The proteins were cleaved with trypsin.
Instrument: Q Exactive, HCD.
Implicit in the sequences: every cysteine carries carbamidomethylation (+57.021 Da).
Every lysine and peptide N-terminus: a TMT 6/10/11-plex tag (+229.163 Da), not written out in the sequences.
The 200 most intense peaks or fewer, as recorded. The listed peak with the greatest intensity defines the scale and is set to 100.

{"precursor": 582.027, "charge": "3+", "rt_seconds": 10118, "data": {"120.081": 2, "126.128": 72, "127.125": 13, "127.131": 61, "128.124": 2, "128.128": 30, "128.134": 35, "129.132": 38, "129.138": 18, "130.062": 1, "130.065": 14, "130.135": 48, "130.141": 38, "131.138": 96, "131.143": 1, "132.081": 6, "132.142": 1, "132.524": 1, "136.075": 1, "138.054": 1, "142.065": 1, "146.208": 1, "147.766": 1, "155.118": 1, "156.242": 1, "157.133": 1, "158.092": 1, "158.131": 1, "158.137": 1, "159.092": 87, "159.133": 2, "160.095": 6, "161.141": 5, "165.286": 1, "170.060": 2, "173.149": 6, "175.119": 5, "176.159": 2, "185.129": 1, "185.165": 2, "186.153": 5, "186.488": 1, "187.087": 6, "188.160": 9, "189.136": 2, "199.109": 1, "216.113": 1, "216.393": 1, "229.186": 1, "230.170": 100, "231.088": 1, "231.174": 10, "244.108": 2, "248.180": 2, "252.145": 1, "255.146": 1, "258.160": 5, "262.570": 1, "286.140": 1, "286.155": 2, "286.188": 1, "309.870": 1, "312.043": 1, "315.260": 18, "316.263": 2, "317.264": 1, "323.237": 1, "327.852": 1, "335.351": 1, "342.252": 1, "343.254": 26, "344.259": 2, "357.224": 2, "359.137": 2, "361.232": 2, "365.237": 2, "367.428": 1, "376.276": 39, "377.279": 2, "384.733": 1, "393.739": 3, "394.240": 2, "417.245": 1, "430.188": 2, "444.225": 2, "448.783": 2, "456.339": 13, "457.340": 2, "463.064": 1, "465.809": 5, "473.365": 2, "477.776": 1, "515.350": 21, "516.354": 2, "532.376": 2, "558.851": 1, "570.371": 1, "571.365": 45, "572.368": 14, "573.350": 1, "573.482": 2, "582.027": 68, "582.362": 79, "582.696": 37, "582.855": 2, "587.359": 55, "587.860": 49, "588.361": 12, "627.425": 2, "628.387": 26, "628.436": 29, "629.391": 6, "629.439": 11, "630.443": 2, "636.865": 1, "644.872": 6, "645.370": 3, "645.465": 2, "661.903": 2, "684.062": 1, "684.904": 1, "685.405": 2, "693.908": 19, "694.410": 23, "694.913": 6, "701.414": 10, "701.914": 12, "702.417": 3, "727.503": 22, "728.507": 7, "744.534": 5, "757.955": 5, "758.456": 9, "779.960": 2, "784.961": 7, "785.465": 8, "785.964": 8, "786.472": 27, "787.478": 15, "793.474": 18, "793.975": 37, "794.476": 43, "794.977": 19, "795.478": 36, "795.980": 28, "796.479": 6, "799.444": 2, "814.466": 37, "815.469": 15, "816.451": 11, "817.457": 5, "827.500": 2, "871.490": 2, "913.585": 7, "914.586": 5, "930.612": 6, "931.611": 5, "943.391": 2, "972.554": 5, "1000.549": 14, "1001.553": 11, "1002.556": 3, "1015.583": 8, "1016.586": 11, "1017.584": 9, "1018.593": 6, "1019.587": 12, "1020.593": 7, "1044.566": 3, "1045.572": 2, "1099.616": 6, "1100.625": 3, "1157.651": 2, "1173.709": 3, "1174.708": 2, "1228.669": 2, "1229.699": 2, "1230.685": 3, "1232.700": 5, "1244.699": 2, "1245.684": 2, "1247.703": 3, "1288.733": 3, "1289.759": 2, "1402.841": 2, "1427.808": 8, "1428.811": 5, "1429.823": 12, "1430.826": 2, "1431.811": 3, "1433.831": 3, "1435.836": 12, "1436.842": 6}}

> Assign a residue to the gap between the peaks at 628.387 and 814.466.
The gap amounts to 186.079; the matching residue is tryptophan (W) at residue mass 186.079.

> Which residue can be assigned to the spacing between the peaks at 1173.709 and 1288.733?
The two peaks differ by 115.024; this matches aspartate (D), residue mass 115.027.

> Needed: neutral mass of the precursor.
1743.059 Da, i.e. (m/z − 1.00728) × 3.

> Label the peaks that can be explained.
376.28 (y_1); 532.38 (y_2); 645.47 (y_3); 323.24 (y_3++); 744.53 (y_4); 930.61 (y_5); 465.81 (y_5++); 558.85 (y_6++); 1173.71 (y_7); 587.36 (y_7++); 1288.73 (y_8); 644.87 (y_8++); 701.41 (y_9++); 343.25 (b_1); 456.34 (b_2); 571.37 (b_3); 628.39 (b_4); 814.47 (b_5); 1000.55 (b_6); 1099.62 (b_7); 684.90 (b_9++); 515.35 (y_2-NH3); 628.44 (y_3-NH3); 727.50 (y_4-NH3); 913.59 (y_5-NH3); 315.26 (a_1); 786.47 (a_5); 972.55 (a_6); 582.03 (precursor+++); 216.11 (internal GW-CO); 244.11 (internal GW); 258.16 (internal WV-CO); 286.14 (internal LDG); 286.16 (internal WV); 359.14 (internal DGW); 430.19 (internal GWW); 159.09 (imm W); 230.17 (tag ion); 126.13 (reporter ion); 127.13 (reporter ion); 127.13 (reporter ion); 128.12 (reporter ion); 128.13 (reporter ion); 128.13 (reporter ion); 129.13 (reporter ion); 129.14 (reporter ion); 130.14 (reporter ion); 130.14 (reporter ion); 131.14 (reporter ion); 131.14 (reporter ion); 132.14 (reporter ion 13C); 160.10 (imm W 13C); 231.17 (tag ion 13C); 316.26 (a_1 13C); 344.26 (b_1 13C); 377.28 (y_1 13C); 457.34 (b_2 13C); 516.35 (y_2-NH3 13C); 572.37 (b_3 13C); 582.36 (precursor+++ 13C); 582.70 (precursor+++ 13C2); 587.86 (y_7++ 13C); 588.36 (y_7++ 13C2); 629.39 (b_4 13C); 629.44 (y_3-NH3 13C); 630.44 (y_3-NH3 13C2); 645.37 (y_8++ 13C); 701.91 (y_9++ 13C); 702.42 (y_9++ 13C2); 728.51 (y_4-NH3 13C); 787.48 (a_5 13C); 815.47 (b_5 13C); 914.59 (y_5-NH3 13C); 931.61 (y_5 13C); 1001.55 (b_6 13C); 1002.56 (b_6 13C2); 1100.63 (b_7 13C); 1174.71 (y_7 13C)

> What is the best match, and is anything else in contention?
LLDGWWVIRK
Confidence: 99%
Lower-ranked matches: -

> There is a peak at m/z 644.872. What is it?
The ion y_8++ accounts for m/z 644.872: the last 8 residues (DGWWVIRK), charge 2+.

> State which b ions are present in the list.
b1, b2, b3, b4, b5, b6, b7 and b9.

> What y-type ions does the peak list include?
y1, y2, y3, y4, y5, y6, y7, y8 and y9.